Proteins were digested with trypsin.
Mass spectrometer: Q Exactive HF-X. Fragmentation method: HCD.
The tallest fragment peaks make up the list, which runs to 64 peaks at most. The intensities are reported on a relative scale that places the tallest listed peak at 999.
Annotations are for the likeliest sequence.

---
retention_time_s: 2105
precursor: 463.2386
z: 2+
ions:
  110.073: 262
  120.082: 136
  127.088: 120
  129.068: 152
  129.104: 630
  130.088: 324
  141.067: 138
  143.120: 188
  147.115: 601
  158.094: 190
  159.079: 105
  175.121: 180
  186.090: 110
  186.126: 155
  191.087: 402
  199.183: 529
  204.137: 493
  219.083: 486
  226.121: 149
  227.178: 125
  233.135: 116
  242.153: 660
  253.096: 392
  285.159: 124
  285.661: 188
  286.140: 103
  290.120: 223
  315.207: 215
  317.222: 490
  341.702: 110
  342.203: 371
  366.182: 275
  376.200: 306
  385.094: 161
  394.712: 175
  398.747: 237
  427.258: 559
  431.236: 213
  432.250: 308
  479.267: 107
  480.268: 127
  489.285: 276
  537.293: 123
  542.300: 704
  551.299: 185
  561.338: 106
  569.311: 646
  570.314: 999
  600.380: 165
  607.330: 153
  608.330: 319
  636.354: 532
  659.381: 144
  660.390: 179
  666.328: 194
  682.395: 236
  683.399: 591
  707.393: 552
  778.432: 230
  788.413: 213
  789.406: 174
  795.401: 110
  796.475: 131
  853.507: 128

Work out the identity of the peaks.
707.393 [y6]; 636.354 [y5]; 219.083 [b2]; 191.087 [a2]; 376.200 [y3]; 489.285 [y4]; 778.432 [y7]; 290.120 [b3]; 431.236 [prec-CH4SO 2+]; 158.094 [y1-NH3]; 175.121 [y1]; 226.121 [b3-CH4SO]; 120.082 [imm(F)]

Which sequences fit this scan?
1. M[+15.9949]AAFLSNR | 0.99
Likely co-fragmented peptide: AGLIHDIGK [z=2] - 129.068 [b2]; 147.115 [y1]; 204.137 [y2]; 242.153 [b3]; 317.222 [y3]; 432.250 [y4]; 569.311 [y5]; 607.330 [b6]; 682.395 [y6]